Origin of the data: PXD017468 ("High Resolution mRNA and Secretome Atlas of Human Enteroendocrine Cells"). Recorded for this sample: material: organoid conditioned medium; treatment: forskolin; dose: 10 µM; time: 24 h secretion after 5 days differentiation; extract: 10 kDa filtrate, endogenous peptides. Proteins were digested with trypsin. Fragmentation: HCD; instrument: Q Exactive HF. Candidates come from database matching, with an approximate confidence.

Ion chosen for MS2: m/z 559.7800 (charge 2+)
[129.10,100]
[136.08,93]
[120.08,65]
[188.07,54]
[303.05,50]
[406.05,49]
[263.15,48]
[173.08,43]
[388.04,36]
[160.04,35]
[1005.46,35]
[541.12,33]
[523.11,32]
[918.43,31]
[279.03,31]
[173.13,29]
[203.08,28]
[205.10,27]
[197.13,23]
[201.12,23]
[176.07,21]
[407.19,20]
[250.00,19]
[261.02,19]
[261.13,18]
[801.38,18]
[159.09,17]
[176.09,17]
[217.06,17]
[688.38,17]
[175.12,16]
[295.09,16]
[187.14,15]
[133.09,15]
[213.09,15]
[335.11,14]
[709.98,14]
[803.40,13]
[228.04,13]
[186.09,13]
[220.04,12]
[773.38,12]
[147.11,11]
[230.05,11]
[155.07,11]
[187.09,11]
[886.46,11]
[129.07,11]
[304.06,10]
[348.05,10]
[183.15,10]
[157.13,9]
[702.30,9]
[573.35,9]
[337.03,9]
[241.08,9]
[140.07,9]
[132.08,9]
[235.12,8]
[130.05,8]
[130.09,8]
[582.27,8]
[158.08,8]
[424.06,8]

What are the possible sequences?
LSDDDRVIW (high)

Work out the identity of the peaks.
immonium W = 159.09; a2 = 173.13; y1-H2O = 187.09; b2 = 201.12; y1 = 205.10; y4 = 573.35; y5 = 688.38; b6 = 702.30; a7 = 773.38; b7 = 801.38; y6 = 803.40; y7 = 918.43; y8 = 1005.46

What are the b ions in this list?
b2, b6 and b7.